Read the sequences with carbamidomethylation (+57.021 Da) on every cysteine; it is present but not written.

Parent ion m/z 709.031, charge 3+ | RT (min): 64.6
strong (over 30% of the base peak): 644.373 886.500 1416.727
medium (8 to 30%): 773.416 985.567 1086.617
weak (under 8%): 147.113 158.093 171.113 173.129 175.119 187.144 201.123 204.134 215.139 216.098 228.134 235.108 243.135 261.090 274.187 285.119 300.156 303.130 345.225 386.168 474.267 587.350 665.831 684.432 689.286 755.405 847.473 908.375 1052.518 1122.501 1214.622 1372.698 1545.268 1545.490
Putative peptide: TNSTYSASNITVLEGLEAVR [near certain, 99%]
Modified residues: none
Elemental formula: C90H149N25O34
Share of listed intensity explained: 59%
Backbone bonds with an ion: 12 of 19
Source protein: DNA gyrase subunit B (gyrB, A0A0B7GWD5)
Protein positions: 2-21
Precursor neutral mass: 2124.071 Da
Identified fragments:
158.093,y1-17
171.113,int GL
173.129,int TV-28
175.119,y1
187.144,int IT-28
201.123,int TV
215.139,int IT
216.098,b2
228.134,int NI
243.135,int LE
274.187,y2
285.119,b3-18
300.156,int LEG
303.130,b3
345.225,y3
386.168,b4-18
474.267,y4
587.350,y5
644.373,y6
755.405,y7-18
773.416,y7
886.500,y8
908.375,b9-18
985.567,y9
1086.617,y10
1122.501,b11-18

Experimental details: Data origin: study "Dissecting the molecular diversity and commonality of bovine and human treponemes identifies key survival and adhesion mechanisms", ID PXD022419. Sample details: organism: Treponema phagedenis; material: cell pellet. The protease used was trypsin. Instrument for these spectra: Q Exactive.